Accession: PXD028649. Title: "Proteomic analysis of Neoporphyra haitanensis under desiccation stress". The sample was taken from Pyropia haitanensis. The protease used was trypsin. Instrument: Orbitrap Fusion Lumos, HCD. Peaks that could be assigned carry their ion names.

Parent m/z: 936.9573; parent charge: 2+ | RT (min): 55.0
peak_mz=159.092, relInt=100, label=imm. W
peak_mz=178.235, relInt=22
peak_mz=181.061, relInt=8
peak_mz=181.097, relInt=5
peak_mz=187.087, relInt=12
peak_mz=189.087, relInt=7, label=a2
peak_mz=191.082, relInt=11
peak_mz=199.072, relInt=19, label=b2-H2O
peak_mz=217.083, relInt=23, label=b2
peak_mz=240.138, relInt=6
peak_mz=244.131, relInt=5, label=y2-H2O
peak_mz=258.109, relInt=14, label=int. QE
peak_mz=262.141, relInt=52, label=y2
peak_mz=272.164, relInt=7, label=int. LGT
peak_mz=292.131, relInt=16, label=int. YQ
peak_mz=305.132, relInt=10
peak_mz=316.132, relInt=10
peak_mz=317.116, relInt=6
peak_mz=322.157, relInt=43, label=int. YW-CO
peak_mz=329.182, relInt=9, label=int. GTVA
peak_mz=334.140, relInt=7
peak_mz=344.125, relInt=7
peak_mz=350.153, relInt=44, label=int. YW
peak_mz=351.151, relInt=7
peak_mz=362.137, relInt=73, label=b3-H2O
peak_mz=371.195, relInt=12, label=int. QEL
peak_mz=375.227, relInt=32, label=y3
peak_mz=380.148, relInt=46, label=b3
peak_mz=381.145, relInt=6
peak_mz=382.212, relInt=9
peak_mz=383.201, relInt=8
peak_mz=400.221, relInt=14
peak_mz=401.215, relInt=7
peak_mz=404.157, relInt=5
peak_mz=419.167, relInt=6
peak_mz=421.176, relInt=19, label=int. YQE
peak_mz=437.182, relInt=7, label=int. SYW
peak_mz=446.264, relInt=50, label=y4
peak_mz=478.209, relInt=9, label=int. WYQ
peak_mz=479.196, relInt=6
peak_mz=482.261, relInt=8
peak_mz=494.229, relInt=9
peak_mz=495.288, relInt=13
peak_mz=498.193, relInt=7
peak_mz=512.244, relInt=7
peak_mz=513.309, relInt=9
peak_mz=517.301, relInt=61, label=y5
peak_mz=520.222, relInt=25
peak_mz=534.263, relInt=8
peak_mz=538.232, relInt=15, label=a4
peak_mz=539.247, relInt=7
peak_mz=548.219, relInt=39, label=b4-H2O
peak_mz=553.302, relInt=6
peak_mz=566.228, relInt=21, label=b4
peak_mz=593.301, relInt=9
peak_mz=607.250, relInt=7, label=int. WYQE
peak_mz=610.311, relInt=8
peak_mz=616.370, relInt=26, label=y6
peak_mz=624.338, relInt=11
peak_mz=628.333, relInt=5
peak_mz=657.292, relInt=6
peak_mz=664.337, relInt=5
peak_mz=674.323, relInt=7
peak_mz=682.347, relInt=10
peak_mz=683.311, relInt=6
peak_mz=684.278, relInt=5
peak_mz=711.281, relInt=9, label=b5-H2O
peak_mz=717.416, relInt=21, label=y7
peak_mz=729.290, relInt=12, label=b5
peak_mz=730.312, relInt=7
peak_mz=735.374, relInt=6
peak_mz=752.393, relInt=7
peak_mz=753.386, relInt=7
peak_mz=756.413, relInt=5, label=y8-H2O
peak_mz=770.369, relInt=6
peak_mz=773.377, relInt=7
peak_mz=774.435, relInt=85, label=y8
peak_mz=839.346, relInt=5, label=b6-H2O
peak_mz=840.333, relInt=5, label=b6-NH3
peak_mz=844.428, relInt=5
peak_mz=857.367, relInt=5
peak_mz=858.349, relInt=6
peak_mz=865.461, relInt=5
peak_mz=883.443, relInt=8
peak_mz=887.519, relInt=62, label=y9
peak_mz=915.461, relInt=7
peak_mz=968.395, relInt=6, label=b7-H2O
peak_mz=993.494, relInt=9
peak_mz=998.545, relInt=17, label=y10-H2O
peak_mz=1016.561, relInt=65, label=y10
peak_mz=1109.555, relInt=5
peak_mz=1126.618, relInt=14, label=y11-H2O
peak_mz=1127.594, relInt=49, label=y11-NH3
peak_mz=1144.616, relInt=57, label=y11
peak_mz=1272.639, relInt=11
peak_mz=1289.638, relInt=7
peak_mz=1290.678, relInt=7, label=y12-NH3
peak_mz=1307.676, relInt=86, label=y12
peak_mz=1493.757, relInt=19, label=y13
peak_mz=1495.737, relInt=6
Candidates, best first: {"ESYWYQELGTVAAIDK": 0.70, "ESYWYQEIGTVAAIDK": 0.30}